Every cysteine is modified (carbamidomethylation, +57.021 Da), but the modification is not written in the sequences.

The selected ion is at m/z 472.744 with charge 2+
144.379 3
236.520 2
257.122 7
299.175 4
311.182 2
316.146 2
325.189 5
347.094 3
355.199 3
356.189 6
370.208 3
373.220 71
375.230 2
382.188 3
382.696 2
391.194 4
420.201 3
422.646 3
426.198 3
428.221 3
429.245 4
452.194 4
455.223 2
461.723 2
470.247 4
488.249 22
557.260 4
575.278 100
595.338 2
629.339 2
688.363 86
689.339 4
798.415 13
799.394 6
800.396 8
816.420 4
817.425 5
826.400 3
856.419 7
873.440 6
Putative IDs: {"AGQLSDPTR": "99%"}
PTMs: none; Molecular formula: C38H65N13O15; Monoisotopic mass: 943.4723 Da; Explained intensity: 80%; Bonds covered: 6 of 8; Protein match: Glucose-6-phosphate 1-dehydrogenase (zwf, Q578Q7); Organism: Brucella abortus; Precursor neutral mass: 943.473 Da; Order not shown by the fragments: P7-R9
Ion assignments: 373.220: y3+, 488.249: y4+, 575.278: y5+, 688.363: y6+, 816.420: y7+, 873.440: y8+, 257.122: b3+, 370.208: b4+, 356.189: y3-NH3+, 557.260: y5-H2O+, 798.415: y7-H2O+, 799.394: y7-NH3+, 856.419: y8-NH3+, 428.221: y8-H2O++

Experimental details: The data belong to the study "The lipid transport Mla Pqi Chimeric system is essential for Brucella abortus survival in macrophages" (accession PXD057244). Source species: Brucella abortus. Recorded for this sample: material: cell lysate; extract: Strep-tag affinity pull-down of MpcA (MagStrep XT beads). Proteins were proteolysed with trypsin. The data come from timsTOF Pro.